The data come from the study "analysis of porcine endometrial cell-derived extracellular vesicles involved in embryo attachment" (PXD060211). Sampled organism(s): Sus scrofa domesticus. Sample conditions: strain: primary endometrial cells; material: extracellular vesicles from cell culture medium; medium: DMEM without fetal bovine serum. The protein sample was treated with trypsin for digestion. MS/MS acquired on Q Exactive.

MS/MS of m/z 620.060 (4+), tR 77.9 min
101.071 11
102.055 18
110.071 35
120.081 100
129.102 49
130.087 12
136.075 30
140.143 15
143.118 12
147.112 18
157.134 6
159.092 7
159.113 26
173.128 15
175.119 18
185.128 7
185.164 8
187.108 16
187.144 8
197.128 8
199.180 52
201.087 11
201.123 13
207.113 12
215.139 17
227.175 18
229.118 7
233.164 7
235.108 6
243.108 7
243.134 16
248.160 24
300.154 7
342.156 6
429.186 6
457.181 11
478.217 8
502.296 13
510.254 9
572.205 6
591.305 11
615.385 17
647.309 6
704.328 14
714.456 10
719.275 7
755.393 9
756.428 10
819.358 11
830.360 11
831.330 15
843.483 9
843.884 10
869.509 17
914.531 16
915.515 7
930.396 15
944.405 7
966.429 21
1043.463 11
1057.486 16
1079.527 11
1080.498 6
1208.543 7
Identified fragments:
ion	m/z
y1	147.11
y2	248.16
y4	510.25
y5	647.31
y6	704.33
y7	819.36
y8	966.43
y9	1079.53
y10	1208.54
b2	227.18
b10	1057.49
y1-H2O	129.10
y1-NH3	130.09
y19-H2O++	1043.46
a2	199.18
int. FGH	342.16
int. FGHS	429.19
int. FDGH	457.18
immonium E	102.06
immonium H	110.07
immonium F	120.08
Top candidate: LLFGHSTEGDVLELFDGHFDTK
Match confidence: fairly high, 90%
PTMs: none | Formula: C113H165N27O36 | Calculated mass: 2476.1911 Da | Matched intensity: 48% | Precursor neutral mass: 2476.211 Da | Order taken from the database: F3-D10, V11-L12, F19-D20